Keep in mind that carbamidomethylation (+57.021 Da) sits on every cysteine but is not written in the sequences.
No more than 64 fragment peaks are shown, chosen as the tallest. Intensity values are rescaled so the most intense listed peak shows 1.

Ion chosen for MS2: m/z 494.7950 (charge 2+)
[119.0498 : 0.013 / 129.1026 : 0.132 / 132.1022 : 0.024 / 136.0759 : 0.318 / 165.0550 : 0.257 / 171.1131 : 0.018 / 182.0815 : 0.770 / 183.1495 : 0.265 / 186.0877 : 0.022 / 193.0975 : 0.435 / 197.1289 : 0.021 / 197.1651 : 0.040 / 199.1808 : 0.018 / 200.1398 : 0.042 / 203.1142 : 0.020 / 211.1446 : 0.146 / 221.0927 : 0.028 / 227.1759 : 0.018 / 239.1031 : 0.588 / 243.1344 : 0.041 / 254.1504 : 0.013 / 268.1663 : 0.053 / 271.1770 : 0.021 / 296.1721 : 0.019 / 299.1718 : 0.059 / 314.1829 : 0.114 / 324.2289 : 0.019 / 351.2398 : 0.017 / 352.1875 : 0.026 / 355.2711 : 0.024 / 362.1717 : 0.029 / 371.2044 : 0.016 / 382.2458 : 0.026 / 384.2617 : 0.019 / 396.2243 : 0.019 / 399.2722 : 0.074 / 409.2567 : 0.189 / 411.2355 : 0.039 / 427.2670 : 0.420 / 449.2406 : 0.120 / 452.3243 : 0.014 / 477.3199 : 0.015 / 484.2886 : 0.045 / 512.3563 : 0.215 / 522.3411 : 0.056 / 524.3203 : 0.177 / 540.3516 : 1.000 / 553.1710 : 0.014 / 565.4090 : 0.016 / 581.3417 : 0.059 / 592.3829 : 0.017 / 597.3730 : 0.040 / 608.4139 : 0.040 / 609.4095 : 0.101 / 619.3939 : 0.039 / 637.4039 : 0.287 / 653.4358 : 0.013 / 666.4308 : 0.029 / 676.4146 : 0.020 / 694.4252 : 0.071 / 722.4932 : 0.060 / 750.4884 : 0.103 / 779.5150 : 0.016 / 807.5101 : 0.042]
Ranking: {"GGAKLIPIGY": "99%"}
Mods: none | Error: +0.1 ppm | Intensity explained: 74% | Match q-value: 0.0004 | Neutral mass: 987.575 Da
Annotation: y1 +Y = 182.0815 | y2 +G = 239.1031 | y3 +I = 352.1875 | y4 +P = 449.2406 | b3 +GGA = 186.0877 | b4 +K = 314.1829 | b5 +L = 427.2670 | b6 +I = 540.3516 | b7 +P = 637.4039 | b8 +I = 750.4884 | b9 +G = 807.5101 | y2-H2O = 221.0927 | b4-H2O = 296.1721 | b5-H2O = 409.2567 | b6-H2O = 522.3411 | b7-H2O = 619.3939 | a5 = 399.2722 | a6 = 512.3563 | a7 = 609.4095 | a8 = 722.4932 | a9 = 779.5150 | int(IG) = 171.1131 | int(IP-CO) = 183.1495 | int(LI-CO) = 199.1808 | int(AK) = 200.1398 | int(IP) = 211.1446 | int(LI) = 227.1759 | int(PIG) = 268.1663 | int(LIP) = 324.2289 | int(KLI) = 355.2711 | int(KLIP) = 452.3243 | Imm-Y = 136.0759

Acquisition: The origin of the sample is Caenorhabditis elegans. Recorded for this sample: strain: syp-4::ha(ie29); gfp::cosa-1(meIs8); genotype: HA-tagged SYP-4, GFP-tagged COSA-1; material: meiotic nuclei from germline; time: young adult (48 hours after L1); medium: peptone-enriched nematode growth medium with E. coli OP50; treatment: bait: anti-HA antibody (SYP-4::HA); extract: anti-HA immunoprecipitation, in-gel digestion. Protease used: chymotrypsin.